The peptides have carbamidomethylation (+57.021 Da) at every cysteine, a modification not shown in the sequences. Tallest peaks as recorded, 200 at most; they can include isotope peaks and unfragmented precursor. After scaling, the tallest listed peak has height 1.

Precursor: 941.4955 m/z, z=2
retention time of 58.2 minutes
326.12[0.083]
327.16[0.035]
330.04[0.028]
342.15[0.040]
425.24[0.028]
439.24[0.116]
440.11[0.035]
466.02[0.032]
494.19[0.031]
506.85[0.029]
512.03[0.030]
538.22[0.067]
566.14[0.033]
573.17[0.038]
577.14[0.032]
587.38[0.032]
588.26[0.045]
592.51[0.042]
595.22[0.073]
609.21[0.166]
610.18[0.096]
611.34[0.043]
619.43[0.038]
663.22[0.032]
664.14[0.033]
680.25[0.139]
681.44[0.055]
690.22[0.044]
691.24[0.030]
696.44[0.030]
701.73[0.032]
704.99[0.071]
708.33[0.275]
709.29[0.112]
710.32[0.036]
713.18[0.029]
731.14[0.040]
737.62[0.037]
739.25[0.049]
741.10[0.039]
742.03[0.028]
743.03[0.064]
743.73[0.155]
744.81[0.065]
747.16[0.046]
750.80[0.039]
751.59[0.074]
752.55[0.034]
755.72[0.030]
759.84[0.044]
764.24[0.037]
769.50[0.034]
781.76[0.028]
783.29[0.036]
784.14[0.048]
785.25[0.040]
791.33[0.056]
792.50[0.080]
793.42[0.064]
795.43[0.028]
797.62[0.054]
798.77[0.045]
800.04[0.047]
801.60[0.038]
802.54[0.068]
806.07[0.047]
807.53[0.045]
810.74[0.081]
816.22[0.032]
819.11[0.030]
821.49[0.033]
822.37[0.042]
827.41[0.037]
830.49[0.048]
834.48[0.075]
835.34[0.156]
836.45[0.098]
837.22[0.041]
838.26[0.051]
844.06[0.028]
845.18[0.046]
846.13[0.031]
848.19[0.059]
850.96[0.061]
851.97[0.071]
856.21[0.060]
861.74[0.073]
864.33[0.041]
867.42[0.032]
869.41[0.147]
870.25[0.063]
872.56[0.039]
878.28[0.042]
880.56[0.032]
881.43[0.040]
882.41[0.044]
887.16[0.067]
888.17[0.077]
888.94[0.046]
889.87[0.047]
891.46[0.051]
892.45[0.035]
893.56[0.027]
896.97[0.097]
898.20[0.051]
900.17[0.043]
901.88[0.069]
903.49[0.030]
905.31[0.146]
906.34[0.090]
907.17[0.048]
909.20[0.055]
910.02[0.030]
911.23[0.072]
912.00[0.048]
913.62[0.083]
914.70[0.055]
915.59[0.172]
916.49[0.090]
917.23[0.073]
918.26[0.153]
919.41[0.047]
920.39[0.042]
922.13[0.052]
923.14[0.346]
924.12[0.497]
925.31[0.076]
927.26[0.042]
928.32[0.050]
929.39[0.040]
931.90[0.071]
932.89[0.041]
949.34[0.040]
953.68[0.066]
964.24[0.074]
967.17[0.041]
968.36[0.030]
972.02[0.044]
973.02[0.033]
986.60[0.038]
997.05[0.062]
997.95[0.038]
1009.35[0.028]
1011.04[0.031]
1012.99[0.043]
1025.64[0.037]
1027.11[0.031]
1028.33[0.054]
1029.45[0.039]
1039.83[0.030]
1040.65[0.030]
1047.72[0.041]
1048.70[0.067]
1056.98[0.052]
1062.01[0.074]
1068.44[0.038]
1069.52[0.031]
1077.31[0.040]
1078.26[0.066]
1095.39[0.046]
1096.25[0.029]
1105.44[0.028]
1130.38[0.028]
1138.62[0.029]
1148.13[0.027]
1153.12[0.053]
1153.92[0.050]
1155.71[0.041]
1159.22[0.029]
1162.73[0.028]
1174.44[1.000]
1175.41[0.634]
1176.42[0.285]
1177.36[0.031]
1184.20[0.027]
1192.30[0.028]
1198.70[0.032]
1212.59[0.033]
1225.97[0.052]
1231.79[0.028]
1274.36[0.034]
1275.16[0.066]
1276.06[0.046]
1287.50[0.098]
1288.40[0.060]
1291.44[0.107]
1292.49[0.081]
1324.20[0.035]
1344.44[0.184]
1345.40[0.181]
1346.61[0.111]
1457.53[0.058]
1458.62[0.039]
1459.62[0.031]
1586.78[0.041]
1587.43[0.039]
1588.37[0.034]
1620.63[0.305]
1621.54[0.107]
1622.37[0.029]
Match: VPVELGLPLESEQSQEK
Assignment confidence: confident, 99%
Modified residues: none; Error: +1.8 ppm; Observed mass: 1880.976 Da
Assignments: 538.22 b5 | 595.22 b6 | 680.25 a7 | 708.33 b7 | 709.29 b7 13C | 835.34 y7 | 836.45 y7 13C | 918.26 b9 | 919.41 b9 13C | 1174.44 y10 | 1175.41 y10 13C | 1287.50 y11 | 1288.40 y11 13C | 1344.44 y12 | 1345.40 y12 13C

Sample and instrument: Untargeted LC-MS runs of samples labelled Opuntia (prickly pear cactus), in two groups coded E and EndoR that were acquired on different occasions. Peptides were produced with trypsin as the protease. Fragmented by CID. Low-resolution MS/MS; allow 0.5 m/z on fragment masses.